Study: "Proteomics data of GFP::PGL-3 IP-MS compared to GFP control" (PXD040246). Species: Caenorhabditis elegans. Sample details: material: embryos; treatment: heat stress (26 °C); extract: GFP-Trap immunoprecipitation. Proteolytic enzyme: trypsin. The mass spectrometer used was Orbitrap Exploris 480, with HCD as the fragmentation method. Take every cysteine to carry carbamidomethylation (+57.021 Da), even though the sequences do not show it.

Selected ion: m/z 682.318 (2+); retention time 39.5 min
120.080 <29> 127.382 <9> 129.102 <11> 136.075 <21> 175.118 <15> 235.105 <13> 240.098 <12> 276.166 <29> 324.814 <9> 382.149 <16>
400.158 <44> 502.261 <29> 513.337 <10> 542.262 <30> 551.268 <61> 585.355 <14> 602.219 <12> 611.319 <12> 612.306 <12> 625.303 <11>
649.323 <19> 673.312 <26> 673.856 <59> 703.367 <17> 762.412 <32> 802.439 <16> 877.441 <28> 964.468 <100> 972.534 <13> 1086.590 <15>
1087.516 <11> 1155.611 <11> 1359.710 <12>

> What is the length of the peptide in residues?
11 residues in total.

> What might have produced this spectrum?
DFHSDLFPETR
Probability correct: 99%

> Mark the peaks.
y1 at 175.118; y2 at 276.166; y4 at 502.261; y5 at 649.323; y6 at 762.412; y7 at 877.441; y8 at 964.468; y9++ at 551.268; b3 at 400.158; b5 at 602.219; y9-H2O++ at 542.262; b3-H2O at 382.149; a2 at 235.105; prec-H2O++ at 673.312; imm. F at 120.080

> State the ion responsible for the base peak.
Ion y8 is the peak at m/z 964.468: the last 8 residues (SDLFPETR), charge 1+.

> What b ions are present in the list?
b3 and b5.